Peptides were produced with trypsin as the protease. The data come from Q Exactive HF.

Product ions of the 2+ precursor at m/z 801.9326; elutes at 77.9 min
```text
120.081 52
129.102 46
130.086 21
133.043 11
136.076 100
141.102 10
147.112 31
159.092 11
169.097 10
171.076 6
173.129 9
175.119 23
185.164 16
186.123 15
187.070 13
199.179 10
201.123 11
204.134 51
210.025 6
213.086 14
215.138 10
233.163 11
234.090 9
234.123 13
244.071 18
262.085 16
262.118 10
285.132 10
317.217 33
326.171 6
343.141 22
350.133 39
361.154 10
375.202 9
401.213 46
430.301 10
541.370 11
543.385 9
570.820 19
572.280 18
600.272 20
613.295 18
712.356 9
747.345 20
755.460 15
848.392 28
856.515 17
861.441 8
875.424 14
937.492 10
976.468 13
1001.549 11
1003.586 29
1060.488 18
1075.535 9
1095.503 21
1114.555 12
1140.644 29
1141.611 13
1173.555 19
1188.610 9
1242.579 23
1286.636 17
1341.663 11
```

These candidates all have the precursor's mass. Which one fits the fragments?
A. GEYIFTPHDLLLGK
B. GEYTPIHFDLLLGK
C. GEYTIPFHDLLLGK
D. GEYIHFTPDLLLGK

The peptide is GEYIHFTPDLLLGK (D). In terms of matched b and y ions, the counts are 12 for A, 10 for B, 10 for C and 17 for D.

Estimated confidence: very strong, 99%
Assignments: 120.081 is imm(F), 129.102 is y1-H2O, 130.086 is y1-NH3, 136.076 is imm(Y), 147.112 is y1, 186.123 is y2-H2O, 187.070 is b2, 204.134 is y2, 213.086 is int(PD), 285.132 is int(HF), 317.217 is y3, 326.171 is int(PDL), 350.133 is b3, 430.301 is y4, 543.385 is y5, 570.820 is y10^2, 572.280 is a5, 600.272 is b5, 747.345 is b6, 755.460 is y7, 848.392 is b7, 856.515 is y8, 1003.586 is y9, 1140.644 is y10, 1173.555 is b10, 1286.636 is b11